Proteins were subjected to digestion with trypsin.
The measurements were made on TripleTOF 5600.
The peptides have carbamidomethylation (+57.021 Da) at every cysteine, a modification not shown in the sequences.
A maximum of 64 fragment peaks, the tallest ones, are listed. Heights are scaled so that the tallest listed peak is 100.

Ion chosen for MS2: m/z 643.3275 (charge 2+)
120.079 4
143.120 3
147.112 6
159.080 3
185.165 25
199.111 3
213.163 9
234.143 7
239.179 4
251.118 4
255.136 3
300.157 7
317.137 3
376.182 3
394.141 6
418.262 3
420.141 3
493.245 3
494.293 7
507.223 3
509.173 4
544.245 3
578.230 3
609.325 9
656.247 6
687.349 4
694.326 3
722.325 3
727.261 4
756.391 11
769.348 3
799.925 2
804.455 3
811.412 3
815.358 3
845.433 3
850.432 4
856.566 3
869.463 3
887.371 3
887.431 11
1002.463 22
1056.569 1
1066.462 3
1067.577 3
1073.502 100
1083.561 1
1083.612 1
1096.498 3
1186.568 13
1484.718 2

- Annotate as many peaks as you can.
  147.112 [y1], 234.143 [y2], 494.293 [y4], 609.325 [y5], 756.391 [y6], 887.431 [y7], 1002.463 [y8], 1073.502 [y9], 1186.568 [y10], 213.163 [b2], 185.165 [a2], 300.157 [int LAD], 394.141 [int DMF], 120.079 [imm(F)]

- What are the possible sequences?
  VLADMFDFLSK
Assignment confidence: secure, 99%

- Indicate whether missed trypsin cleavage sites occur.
  Zero missed sites.

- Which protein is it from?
  Cilia- and flagella-associated protein 91 (A0A8D1WY55), residues 575 to 585; number of other genes with the same peptide: 7.

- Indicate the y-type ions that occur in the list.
  y1, y2, y4, y5, y6, y7, y8, y9 and y10.